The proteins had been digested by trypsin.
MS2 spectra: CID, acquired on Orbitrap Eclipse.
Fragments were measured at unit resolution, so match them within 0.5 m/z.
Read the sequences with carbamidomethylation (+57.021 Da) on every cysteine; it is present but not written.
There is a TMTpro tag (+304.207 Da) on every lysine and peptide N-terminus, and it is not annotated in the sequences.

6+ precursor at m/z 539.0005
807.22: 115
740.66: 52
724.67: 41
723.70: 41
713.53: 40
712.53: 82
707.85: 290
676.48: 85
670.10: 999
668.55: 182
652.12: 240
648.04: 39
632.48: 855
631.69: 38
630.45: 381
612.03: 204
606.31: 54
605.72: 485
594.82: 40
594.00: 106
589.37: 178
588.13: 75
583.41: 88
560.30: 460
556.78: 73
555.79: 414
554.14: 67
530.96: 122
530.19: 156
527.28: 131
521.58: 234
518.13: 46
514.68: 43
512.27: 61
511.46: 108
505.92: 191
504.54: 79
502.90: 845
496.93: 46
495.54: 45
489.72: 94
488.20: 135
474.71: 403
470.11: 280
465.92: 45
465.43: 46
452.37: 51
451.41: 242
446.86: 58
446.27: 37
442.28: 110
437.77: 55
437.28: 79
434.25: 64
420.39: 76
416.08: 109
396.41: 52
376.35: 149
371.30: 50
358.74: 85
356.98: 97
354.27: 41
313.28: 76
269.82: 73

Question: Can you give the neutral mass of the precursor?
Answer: 3227.959 Da, where the mass equals 6 times (m/z − 1.00728).

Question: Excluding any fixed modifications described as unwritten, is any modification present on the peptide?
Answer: None.

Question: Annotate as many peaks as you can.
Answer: y1 +K (451.41), y4 +SSS (712.53), y4(2+) (356.98), y7(2+) +QAV (505.92), y9(2+) +IV (612.03), y10(2+) +L (668.55), b10(3+) (632.48), y1+i (452.37), y4+i (713.53)

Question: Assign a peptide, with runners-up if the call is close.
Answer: KKPAGPSVSELIVQAVSSSK [strong, 90%]

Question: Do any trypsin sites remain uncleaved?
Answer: Cleavage did not occur after K1; the total is 1.

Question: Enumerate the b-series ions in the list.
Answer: b10.

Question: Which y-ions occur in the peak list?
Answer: y1, y4, y7, y9 and y10.

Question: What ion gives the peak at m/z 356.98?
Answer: That peak, m/z 356.98, is y4(2+): the last 4 residues (SSSK), charge 2+.